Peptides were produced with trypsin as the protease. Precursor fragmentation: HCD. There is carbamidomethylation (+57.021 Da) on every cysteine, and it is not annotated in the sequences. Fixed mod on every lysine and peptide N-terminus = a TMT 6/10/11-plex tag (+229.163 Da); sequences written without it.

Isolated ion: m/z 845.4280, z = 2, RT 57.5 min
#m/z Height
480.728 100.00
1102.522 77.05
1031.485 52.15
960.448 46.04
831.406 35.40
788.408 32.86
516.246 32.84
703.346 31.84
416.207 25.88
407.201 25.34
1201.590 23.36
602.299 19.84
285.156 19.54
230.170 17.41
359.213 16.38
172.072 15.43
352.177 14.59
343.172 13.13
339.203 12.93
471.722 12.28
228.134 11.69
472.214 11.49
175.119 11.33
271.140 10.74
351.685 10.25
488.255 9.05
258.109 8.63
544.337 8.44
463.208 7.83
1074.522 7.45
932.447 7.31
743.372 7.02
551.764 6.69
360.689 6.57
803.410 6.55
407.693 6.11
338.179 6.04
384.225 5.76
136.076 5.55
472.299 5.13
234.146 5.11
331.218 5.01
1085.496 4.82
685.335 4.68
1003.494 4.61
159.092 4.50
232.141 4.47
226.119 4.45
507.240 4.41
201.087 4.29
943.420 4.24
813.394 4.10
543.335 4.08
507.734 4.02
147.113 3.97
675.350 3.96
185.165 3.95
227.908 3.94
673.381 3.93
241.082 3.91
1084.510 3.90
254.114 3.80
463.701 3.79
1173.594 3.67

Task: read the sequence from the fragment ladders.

Converting the precursor at m/z 845.4280 (2+) to neutral mass gives 1688.841 Da.

The b-ion series, read from the N-terminus, with a start of 1.007 (one proton):
b1 359.213: +358.206 = E with the terminal +229.16
b2 488.255: +129.042 = E
b3 602.299: +114.044 = N
b4 703.346: +101.047 = T
b5 831.406: +128.060 = Q
b6 960.448: +129.042 = E
b7 1031.485: +71.037 = A
b8 1102.522: +71.037 = A
b9 1201.590: +99.068 = V
Last b -> MH+ - H2O (whole peptide): 470.25 = an unassigned stretch

Putting the steps together: EENTQEAAV[gap 470.25]. This is not a full sequence.

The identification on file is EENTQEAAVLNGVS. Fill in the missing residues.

- LNGVS: calculated 470.249, observed 470.25
The whole peptide comes to 1688.842 Da, against 1688.841 measured.

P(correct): 99%
Peak labels:
  1102.52 b8
  1031.49 b7
  960.45 b6
  831.41 b5
  703.35 b4
  1201.59 b9
  602.30 b3
  285.16 int. LNG
  230.17 cleaved tag
  359.21 b1
  271.14 int. NGV
  488.26 b2
  1074.52 a8
  932.45 a6
  803.41 a5
  384.23 int. VLNG
  331.22 a1
  1085.50 b8-NH3
  685.34 b4-H2O
  1003.49 a7
  943.42 b6-NH3
  813.39 b5-H2O
  675.35 a4
  1084.51 b8-H2O
  1173.59 a9